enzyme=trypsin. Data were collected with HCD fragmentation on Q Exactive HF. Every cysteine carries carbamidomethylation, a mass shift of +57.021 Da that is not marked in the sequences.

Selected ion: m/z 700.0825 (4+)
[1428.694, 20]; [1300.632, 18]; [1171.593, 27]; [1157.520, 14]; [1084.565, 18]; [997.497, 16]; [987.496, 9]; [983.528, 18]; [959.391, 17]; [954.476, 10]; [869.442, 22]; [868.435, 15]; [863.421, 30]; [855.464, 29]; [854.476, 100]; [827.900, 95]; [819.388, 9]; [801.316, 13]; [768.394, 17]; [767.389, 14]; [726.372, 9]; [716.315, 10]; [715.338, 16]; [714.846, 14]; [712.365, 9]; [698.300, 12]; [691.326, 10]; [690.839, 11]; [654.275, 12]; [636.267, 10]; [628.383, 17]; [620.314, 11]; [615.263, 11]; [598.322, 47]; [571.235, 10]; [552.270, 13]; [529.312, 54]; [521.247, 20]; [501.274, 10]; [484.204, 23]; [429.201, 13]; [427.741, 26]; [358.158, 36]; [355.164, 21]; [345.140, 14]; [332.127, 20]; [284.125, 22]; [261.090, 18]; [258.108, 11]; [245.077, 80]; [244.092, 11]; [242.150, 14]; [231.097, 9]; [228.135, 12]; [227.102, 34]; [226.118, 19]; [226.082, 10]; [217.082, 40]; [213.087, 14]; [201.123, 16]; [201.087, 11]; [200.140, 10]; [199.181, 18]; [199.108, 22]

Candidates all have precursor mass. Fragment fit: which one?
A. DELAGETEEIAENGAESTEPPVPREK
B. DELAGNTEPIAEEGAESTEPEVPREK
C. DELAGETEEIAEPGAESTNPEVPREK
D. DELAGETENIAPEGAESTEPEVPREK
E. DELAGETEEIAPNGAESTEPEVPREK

The answer is DELAGETENIAPEGAESTEPEVPREK, option D. Matching b and y ions: 7 for A, 13 for B, 9 for C, 19 for D and 15 for E.

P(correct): 99%
Fragment annotation:
y4: 529.312
y5: 628.383
y7: 854.476
y7 2+: 427.741
y8: 983.528
y9: 1084.565
y10: 1171.593
y11: 1300.632
y13: 1428.694
y13 2+: 714.846
y15 2+: 827.900
y15 3+: 552.270
y16 2+: 863.421
b2: 245.077
b3: 358.158
b4: 429.201
b6: 615.263
b7: 716.315
b9: 959.391
y15-NH3 2+: 819.388
b7-H2O: 698.300
a2: 217.082
internal PE-CO: 199.108
internal NI-CO: 200.140
internal AE: 201.087
internal ET-H2O: 213.087
internal EN-H2O: 226.082
internal PE: 227.102
internal NI: 228.135
internal ET: 231.097
internal LAG: 242.150
internal EN: 244.092
internal AGE: 258.108
internal PEG: 284.125
internal TEN: 345.140
internal APEG: 355.164
internal PEGAE: 484.204
internal PEGAES: 571.235